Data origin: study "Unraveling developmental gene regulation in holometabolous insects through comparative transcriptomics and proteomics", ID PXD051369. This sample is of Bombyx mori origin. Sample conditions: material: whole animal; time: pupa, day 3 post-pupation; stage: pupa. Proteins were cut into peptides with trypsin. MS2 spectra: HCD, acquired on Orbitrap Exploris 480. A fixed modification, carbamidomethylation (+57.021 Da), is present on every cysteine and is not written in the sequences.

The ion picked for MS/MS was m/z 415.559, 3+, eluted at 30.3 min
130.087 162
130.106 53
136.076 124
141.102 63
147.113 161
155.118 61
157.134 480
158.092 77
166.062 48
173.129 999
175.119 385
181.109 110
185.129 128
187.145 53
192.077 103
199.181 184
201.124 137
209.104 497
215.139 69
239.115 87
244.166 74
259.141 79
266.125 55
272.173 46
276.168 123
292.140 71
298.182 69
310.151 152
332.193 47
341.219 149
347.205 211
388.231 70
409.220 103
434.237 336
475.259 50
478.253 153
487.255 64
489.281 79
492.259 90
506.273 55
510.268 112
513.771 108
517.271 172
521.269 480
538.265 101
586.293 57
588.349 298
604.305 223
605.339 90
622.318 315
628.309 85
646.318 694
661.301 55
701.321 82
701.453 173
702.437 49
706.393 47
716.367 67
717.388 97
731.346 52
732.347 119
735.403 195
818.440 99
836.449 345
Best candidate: TVAHTLTSSATR [99%]
Explained intensity: 59% | Backbone bonds with an ion: 10 of 11 | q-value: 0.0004 | Neutral mass: 1243.655 Da
Marked peaks:
- 158.092: y1-NH3
- 173.129: a2
- 175.119: y1
- 181.109: internal-AH-CO
- 187.145: internal-TL-CO
- 201.124: b2
- 209.104: internal-AH
- 215.139: internal-TL
- 239.115: internal-HT
- 244.166: a3
- 259.141: y2-NH3
- 276.168: y2
- 292.140: internal-AHT-H2O
- 310.151: internal-AHT
- 347.205: y3
- 409.220: b4
- 434.237: y4
- 478.253: y9-H2O²⁺
- 487.255: y9²⁺
- 492.259: b5-H2O
- 510.268: b5
- 513.771: y10-H2O²⁺
- 521.269: y5
- 604.305: y6-H2O
- 605.339: b6-H2O
- 622.318: y6
- 706.393: b7-H2O
- 717.388: y7-H2O
- 735.403: y7
- 818.440: y8-H2O
- 836.449: y8